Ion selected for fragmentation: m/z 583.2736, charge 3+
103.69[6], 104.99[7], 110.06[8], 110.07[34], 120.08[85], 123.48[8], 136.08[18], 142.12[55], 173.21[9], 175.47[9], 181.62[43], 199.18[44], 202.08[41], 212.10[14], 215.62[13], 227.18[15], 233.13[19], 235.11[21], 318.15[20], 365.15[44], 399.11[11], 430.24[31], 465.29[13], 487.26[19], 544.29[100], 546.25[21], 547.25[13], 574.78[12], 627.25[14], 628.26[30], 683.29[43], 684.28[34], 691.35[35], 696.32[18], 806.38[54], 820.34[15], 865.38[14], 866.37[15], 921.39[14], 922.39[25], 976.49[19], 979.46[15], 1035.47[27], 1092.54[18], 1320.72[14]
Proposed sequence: SNYFPYGIDFGGPTGR
Reliability: 99%
Theoretical neutral mass: 1746.8002 Da; Mass error: -0.7 ppm; Share of listed intensity explained: 45%; Bond coverage: 8 of 15; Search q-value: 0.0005; Residues whose order the peaks leave open: S1-N2, F4-Y6, G7-I8, P13-R16
Assigned peaks:
| m/z | ion |
|---|---|
| 120.08 | imm F |
| 136.08 | imm Y |
| 202.08 | b2 |
| 212.10 | int. GGP |
| 215.62 | y4²⁺ |
| 318.15 | int. PYG |
| 365.15 | b3 |
| 430.24 | y4 |
| 487.26 | y5 |
| 544.29 | y6 |
| 546.25 | int. PYGID |
| 691.35 | y7 |
| 806.38 | y8 |
| 976.49 | y10 |

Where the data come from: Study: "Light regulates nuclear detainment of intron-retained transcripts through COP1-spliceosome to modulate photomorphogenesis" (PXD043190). This one is from Arabidopsis thaliana. Sample conditions: genotype: DCS3 overexpression (HA tag); treatment: immunoprecipitation bait DCS3 (HA tag). Digestion of the proteins employed trypsin. These are HCD spectra acquired on Orbitrap Fusion.